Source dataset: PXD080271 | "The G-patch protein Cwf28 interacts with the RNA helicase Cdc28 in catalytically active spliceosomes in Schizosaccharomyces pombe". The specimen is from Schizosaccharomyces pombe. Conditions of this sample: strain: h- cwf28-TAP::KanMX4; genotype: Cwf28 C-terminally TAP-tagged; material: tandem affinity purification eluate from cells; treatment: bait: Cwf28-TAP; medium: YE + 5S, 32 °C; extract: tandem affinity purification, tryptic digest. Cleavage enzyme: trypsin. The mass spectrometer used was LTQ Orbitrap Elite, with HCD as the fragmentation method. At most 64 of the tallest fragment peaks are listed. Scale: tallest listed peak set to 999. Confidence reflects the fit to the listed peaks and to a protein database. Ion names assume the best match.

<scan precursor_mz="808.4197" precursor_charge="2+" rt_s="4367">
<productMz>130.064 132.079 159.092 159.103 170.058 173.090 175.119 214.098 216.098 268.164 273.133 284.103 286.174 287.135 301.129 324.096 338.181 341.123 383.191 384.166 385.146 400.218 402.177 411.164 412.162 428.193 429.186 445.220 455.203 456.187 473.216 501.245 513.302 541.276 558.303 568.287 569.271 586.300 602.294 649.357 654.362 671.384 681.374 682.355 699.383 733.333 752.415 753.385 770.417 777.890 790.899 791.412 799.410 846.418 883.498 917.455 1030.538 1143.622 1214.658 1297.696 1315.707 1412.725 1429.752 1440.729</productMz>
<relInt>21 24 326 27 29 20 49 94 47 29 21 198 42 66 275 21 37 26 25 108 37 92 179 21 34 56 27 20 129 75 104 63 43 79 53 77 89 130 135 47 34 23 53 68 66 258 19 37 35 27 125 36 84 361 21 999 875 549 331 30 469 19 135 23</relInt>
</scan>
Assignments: imm(W) = 159.092 | y1 = 175.119 | internal NT = 216.098 | internal TAL-H2O = 268.164 | a2 = 273.133 | b2-NH3 = 284.103 | internal TAL = 286.174 | internal NTA = 287.135 | b2 = 301.129 | y2 = 338.181 | b3-H2O = 384.166 | b3-NH3 = 385.146 | internal NTAL = 400.218 | b3 = 402.177 | a4 = 445.220 | b4-H2O = 455.203 | b4-NH3 = 456.187 | b4 = 473.216 | y3 = 501.245 | a5 = 558.303 | b5-H2O = 568.287 | b5-NH3 = 569.271 | b5 = 586.300 | y4 = 602.294 | y11-H2O²⁺ = 649.357 | a6 = 671.384 | b6-H2O = 681.374 | b6-NH3 = 682.355 | b6 = 699.383 | y5 = 733.333 | b7-H2O = 752.415 | b7 = 770.417 | precursor-H2O²⁺ = 799.410 | y6 = 846.418 | b8 = 883.498 | y7 = 917.455 | y8 = 1030.538 | y9 = 1143.622 | y10 = 1214.658 | y11-H2O = 1297.696 | y11 = 1315.707 | y12-NH3 = 1412.725 | y12 = 1429.752
Sequences that fit: {"WNTALIALMTYYR": "99%"}
PTMs: none
Formula: C76H114N18O19S
Calculated monoisotopic mass: 1614.8228 Da
Precursor mass error: +1.2 ppm
Bond coverage: 12 of 12
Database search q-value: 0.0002
Neutral mass: 1614.825 Da
Order not fixed by the main ion series: none